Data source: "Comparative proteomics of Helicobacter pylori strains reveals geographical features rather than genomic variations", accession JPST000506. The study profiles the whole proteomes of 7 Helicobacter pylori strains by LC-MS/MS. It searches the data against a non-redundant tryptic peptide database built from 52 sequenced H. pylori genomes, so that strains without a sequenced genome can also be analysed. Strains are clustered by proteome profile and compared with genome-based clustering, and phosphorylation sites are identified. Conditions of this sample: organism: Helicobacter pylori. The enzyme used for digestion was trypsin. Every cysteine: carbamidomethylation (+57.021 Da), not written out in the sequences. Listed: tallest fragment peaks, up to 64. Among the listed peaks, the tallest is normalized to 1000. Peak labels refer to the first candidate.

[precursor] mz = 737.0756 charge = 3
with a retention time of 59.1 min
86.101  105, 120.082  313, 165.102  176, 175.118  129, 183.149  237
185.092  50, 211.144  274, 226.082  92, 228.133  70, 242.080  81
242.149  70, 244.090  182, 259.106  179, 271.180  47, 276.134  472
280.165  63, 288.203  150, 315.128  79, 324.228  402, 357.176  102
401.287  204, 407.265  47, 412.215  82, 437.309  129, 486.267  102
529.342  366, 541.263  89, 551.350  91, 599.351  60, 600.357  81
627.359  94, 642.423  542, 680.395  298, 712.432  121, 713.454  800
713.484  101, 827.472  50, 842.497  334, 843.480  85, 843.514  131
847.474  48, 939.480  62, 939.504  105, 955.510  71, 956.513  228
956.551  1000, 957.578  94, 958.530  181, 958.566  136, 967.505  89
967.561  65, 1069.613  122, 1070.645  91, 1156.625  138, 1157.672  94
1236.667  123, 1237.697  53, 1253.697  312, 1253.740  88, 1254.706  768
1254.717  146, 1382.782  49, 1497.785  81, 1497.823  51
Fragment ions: 175.118 is y1 +R, 288.203 is y2 +L, 401.287 is y3 +I, 529.342 is y4 +Q, 642.423 is y5 +L, 713.454 is y6 +A, 842.497 is y7 +E, 956.551 is y8 +N, 1253.740 is y11 +PSI, 627.359 is y11++, 1382.782 is y12 +E, 1497.785 is y13 +N(deam), 967.561 is y17++, 276.134 is b2 +FQ, 486.267 is b4 +PI, 599.351 is b5 +L, 712.432 is b6 +L, 827.472 is b7 +N(deam), 956.513 is b8 +E, 1253.697 is b11 +PSI, 271.180 is y2-NH3, 958.530 is y17-H2O++, 259.106 is b2-NH3, 939.480 is b8-NH3, 1236.667 is b11-NH3, 183.149 is int PI-CO, 185.092 is int PS, 211.144 is int PI, 226.082 is int NE-H2O, 228.133 is int IN, 242.149 is int LQ, 244.090 is int NE, 315.128 is int NEA, 324.228 is int PIL, 357.176 is int INE, 412.215 is int PSIN, 437.309 is int PILL, 541.263 is int PSINE, 120.082 is immonium F
ID: FQPILLN(deam)EPSINEALQILR
Certainty: likely, 80%
Alternative assignments: FQPILLNEPSINEALQILR picked at isotope +1 - unlikely, 10%
Source protein: Chaperone protein ClpB (clpB, P71404); Taxon: Helicobacter pylori; Observed mass: 2208.205 Da